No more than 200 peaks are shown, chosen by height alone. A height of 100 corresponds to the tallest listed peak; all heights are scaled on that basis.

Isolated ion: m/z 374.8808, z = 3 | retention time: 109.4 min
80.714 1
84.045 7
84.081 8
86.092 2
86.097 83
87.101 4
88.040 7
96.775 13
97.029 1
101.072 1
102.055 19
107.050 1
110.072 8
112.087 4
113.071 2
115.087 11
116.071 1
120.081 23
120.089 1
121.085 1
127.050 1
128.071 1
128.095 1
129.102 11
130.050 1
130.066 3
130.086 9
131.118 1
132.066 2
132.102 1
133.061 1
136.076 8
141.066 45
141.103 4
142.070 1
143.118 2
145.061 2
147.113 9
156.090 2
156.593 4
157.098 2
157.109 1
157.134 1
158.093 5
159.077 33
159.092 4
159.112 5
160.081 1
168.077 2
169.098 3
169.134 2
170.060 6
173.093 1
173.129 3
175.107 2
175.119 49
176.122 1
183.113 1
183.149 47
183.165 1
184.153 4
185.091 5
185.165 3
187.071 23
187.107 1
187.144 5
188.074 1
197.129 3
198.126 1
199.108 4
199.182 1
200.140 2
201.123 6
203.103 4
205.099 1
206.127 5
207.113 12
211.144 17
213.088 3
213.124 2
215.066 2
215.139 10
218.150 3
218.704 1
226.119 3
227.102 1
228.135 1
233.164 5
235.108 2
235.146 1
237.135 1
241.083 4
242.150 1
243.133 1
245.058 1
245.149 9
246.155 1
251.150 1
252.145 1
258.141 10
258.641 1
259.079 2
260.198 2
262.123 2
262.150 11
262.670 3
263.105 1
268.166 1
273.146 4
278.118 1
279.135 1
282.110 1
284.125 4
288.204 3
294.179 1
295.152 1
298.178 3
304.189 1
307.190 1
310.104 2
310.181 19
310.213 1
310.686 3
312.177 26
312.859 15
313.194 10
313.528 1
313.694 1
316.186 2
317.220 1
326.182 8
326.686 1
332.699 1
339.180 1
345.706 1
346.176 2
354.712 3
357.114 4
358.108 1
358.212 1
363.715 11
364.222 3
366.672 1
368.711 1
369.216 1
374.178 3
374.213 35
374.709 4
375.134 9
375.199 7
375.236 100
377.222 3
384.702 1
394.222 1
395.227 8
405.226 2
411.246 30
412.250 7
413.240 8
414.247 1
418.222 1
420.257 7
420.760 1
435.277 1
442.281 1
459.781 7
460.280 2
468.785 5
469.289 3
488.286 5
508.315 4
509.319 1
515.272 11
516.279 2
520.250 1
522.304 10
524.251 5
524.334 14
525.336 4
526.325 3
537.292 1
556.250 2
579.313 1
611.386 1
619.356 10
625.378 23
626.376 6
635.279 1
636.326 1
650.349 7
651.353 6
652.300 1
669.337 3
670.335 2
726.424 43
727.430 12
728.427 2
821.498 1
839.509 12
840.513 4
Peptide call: ADPLTTIVHR (secure)
Elemental formula: C49H83N15O15 | Bond coverage: 8 of 9 | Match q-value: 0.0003
Peak labels: 175.119 [y1], 312.177 [y2], 156.593 [y2++], 411.246 [y3], 206.127 [y3++], 524.334 [y4], 262.670 [y4++], 625.378 [y5], 726.424 [y6], 363.715 [y6++], 839.509 [y7], 420.257 [y7++], 468.785 [y8++], 312.859 [y8+++], 187.071 [b2], 284.125 [b3], 157.109 [y1-H2O], 158.093 [y1-NH3], 295.152 [y2-NH3], 394.222 [y3-NH3], 304.189 [y5-H2O++], 354.712 [y6-H2O++], 821.498 [y7-H2O], 459.781 [y8-H2O++], 159.077 [a2], 175.107 [TT-CO internal], 183.149 [PL-CO internal], 185.091 [DP-CO internal], 187.144 [LT-CO internal], 197.129 [LT-H2O internal], 203.103 [TT internal], 211.144 [PL internal], 213.088 [DP internal], 215.139 [LT internal], 237.135 [VH internal], 298.178 [LTT-H2O internal], 316.186 [LTT internal], 413.240 [PLTT internal], 526.325 [PLTTI internal], 86.097 [imm. L/I], 88.040 [imm. D], 110.072 [imm. H], 112.087 [imm. R-NH3], 87.101 [imm. L/I 13C], 160.081 [a2 13C], 176.122 [y1 13C], 184.153 [PL-CO internal 13C], 188.074 [b2 13C], 313.194 [y8+++ 13C], 313.528 [y8+++ 13C2], 364.222 [y6++ 13C], 412.250 [y3 13C], 414.247 [PLTT internal 13C], 420.760 [y7++ 13C], 460.280 [y8-H2O++ 13C], 469.289 [y8++ 13C], 525.336 [y4 13C], 626.376 [y5 13C], 727.430 [y6 13C], 728.427 [y6 13C2], 840.513 [y7 13C]

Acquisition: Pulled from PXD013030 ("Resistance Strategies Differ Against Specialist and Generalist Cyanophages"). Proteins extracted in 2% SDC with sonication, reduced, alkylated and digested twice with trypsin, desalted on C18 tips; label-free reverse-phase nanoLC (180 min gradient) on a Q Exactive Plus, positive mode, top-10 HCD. Enzyme used for proteolysis: trypsin. Fragmentation mode: HCD.